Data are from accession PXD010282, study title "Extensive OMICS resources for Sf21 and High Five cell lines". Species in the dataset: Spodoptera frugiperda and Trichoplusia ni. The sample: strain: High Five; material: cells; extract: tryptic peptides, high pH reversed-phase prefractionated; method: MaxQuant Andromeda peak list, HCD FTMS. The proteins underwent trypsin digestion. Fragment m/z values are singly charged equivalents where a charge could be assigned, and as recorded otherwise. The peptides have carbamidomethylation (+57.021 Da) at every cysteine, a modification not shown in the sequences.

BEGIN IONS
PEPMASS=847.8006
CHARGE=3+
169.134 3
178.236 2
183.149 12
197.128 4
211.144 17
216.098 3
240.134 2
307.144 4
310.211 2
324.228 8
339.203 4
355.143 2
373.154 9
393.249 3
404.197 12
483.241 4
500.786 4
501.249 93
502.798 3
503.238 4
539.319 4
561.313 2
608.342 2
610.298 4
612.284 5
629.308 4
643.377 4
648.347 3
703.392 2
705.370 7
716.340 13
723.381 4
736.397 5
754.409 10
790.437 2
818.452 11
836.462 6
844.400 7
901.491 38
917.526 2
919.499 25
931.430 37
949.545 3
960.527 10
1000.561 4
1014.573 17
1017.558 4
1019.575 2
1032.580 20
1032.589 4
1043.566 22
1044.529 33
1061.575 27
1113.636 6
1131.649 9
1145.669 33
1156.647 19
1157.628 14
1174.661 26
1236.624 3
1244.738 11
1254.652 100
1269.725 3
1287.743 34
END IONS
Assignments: 307.14: y2, 404.20: y3, 501.25: y4, 629.31: y5, 716.34: y6, 844.40: y7, 931.43: y8, 1254.65: y11, 240.13: b2, 339.20: b3, 703.39: b7, 960.53: b10, 1061.58: b11, 1174.66: b12, 1287.74: b13, 483.24: y4-H2O, 612.28: y5-NH3, 1043.57: b11-H2O, 1156.65: b12-H2O, 1269.73: b13-H2O, 169.13: internal-PV-CO, 183.15: internal-IP-CO, 197.13: internal-PV, 211.14: internal-IP, 216.10: internal-SQ, 310.21: internal-PVI, 324.23: internal-IIP, 355.14: internal-PPC, 539.32: internal-PLLSQ, 561.31: internal-PVIGGH
Best match: [+43.0058]-VPVIGGHSGITIIPLLSQSQPPCK (65%)
Neutral mass: 2540.380 Da